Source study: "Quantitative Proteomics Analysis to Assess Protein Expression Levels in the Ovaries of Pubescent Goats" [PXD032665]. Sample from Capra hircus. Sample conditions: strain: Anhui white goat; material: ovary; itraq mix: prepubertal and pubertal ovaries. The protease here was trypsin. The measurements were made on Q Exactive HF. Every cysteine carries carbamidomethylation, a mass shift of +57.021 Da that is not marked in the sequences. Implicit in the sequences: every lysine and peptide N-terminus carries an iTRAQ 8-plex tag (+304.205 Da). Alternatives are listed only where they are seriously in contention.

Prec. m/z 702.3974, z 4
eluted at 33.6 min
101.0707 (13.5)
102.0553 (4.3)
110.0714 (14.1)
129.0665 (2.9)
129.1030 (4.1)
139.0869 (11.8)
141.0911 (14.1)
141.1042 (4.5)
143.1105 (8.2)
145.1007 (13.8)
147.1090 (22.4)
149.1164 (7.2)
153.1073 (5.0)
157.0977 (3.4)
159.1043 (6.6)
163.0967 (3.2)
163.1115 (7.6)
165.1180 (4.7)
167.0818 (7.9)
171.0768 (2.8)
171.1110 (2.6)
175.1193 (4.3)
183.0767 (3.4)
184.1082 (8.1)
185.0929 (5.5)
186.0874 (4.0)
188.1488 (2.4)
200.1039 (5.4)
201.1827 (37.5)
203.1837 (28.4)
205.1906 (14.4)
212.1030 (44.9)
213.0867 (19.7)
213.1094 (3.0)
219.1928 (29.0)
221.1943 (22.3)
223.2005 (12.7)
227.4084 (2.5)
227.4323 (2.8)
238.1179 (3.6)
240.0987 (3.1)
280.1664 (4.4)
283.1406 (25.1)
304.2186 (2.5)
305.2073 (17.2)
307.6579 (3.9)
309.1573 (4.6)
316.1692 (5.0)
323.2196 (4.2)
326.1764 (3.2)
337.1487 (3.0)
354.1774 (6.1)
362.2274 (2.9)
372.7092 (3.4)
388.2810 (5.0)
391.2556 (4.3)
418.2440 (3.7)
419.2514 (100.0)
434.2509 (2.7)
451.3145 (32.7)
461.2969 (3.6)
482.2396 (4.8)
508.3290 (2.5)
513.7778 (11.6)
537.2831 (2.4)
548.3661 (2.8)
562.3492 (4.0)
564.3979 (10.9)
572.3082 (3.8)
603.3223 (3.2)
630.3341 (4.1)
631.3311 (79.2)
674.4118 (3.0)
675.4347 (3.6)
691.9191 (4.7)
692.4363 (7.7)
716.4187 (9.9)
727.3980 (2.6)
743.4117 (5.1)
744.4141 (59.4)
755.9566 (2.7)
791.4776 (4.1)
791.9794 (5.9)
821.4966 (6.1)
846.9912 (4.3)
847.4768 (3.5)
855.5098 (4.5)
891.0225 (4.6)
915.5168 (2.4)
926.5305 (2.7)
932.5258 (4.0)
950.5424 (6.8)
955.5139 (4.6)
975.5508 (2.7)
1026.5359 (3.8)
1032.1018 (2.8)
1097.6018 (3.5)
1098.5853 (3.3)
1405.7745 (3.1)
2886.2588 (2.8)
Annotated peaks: 451.3145: y1 | 564.3979: y2 | 821.4966: y4 | 950.5424: y5 | 691.9191: y6++ | 755.9566: y7++ | 791.4776: y8++ | 855.5098: y9++ | 891.0225: y10++ | 926.5305: y11++ | 1032.1018: y13++ | 419.2514: b1 | 631.3311: b3 | 744.4141: b4 | 955.5139: b6 | 1026.5359: b7 | 1097.6018: b8 | 675.4347: y3-NH3 | 932.5258: y5-H2O | 846.9912: y9-NH3++ | 727.3980: b4-NH3 | 391.2556: a1 | 716.4187: a4 | 283.1406: int. PNA | 354.1774: int. PNAA | 101.0707: Imm-Q | 102.0553: Imm-E | 791.9794: y8++ 13C
Rank 1: NPDLPNAAQAQKEEQLK
P(correct): 99%
Also possible: none found
Modifications: only the fixed ones; Formula: C101[13C]21H204N33[15N]3O38; Monoisotopic mass: 2805.5753 Da; Intensity explained: 43%; Bond coverage: 13 of 16; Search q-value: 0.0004; Residues the ladder does not order: P2-D3, P5-N6, E14-Q15